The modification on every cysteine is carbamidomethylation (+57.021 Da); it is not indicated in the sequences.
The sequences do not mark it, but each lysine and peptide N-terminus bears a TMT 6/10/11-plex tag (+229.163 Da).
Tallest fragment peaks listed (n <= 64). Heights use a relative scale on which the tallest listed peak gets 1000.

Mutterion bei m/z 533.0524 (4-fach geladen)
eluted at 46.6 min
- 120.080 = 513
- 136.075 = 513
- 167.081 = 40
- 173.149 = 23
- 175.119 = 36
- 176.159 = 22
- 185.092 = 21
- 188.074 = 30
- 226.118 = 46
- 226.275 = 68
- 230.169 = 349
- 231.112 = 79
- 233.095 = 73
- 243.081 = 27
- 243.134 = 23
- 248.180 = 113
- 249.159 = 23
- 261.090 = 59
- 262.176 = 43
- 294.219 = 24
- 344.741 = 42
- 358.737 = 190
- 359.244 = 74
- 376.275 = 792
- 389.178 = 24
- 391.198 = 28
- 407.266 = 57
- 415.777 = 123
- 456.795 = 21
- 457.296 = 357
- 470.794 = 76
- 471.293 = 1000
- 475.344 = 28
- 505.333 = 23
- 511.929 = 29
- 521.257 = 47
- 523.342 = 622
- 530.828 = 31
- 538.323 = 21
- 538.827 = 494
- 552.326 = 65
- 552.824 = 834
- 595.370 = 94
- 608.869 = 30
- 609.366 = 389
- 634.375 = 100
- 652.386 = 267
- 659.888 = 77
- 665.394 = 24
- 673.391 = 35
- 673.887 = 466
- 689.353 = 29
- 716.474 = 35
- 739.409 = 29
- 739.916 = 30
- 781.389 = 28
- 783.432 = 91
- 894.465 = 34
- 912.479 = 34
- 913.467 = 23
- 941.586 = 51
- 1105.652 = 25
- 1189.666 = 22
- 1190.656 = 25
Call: KEPQYLEMEFK
Confidence in the match: 0.99
Modifications: only the fixed ones
Explained intensity: 75%
Backbone bonds with an ion: 10 of 10
Measured neutral mass: 2128.180 Da
Residues the ladder does not order: none
Interpreted peaks:
m/z 120.080: Imm-F
m/z 136.075: Imm-Y
m/z 226.118: PQ internal
m/z 230.169: cleaved tag
m/z 233.095: EM-CO internal
m/z 243.081: EM-H2O internal
m/z 243.134: LE internal
m/z 261.090: EM internal
m/z 262.176: y2++
m/z 294.219: b1++
m/z 358.737: b2++
m/z 359.244: y1-NH3+
m/z 376.275: y1+
m/z 407.266: b3++
m/z 471.293: b4++
m/z 505.333: y2-H2O+
m/z 523.342: y2+
m/z 552.824: b5++
m/z 609.366: b6++
m/z 634.375: y3-H2O+
m/z 652.386: y3+
m/z 673.887: b7++
m/z 716.474: b2+
m/z 739.409: b8++
m/z 739.916: b8++ 13C
m/z 783.432: y4+
m/z 894.465: y5-H2O+
m/z 912.479: y5+
m/z 941.586: b4+

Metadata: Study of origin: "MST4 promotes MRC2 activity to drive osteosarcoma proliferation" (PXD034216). The sample analysed here came from Homo sapiens. Digestion: trypsin. Spectra from Orbitrap Fusion, fragmentation method HCD.